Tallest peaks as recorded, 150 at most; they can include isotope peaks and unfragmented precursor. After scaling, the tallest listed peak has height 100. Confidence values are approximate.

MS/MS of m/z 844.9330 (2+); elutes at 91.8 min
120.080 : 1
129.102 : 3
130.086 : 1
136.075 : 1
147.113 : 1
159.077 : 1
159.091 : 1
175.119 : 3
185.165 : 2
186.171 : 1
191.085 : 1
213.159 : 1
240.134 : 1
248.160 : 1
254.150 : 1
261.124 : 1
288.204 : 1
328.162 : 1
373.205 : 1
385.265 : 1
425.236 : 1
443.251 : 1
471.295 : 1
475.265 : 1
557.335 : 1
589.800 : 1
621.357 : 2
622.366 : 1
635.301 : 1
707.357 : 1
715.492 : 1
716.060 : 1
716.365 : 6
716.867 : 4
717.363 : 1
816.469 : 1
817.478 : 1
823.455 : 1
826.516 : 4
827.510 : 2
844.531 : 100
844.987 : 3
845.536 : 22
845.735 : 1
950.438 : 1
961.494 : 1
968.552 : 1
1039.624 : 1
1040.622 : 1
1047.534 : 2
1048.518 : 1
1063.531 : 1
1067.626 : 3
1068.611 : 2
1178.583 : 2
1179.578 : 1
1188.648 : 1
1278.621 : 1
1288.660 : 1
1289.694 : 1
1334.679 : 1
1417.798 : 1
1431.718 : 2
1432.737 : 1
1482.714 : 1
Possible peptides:
1. ASVPGVMSHSMIFAVR 90%
Molecular formula: C74H121N21O20S2; Monoisotopic mass: 1687.8538 Da; Share of listed intensity explained: 14%; Bonds covered: 7 of 15; Source protein: D-alanyl-aminopeptidase (BATR1942_04145, A0ABM5LVK0); Organism: Bacillus atrophaeus; Residues the ladder does not order: A1-S2, G5-V6, S8-H9, S10-V15
Ion assignments: 716.37 [y13^2]; 716.87 [y13^2 M+1]; 175.12 [y1]; 1431.72 [y13]; 1178.58 [y10]; 1047.53 [y9]; 707.36 [y13-H2O^2]; 823.46 [y7]; 254.15 [internal VPG]; 1179.58 [y10 M+1]; 717.36 [y13^2 M+2]; 240.13 [b3-H2O]; 1334.68 [y12]; 120.08 [immonium F]; 475.27 [y4-NH3]; 589.80 [y10^2]; 159.08 [b2]

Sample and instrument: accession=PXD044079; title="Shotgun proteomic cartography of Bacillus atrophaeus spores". The sample was sourced from Bacillus atrophaeus ATCC 9372. Sample conditions: strain: ATCC 9372; material: spores; extract: SDS-PAGE single band, trypsin digest. Peptides were generated by digestion with trypsin. The instrument was Q Exactive HF.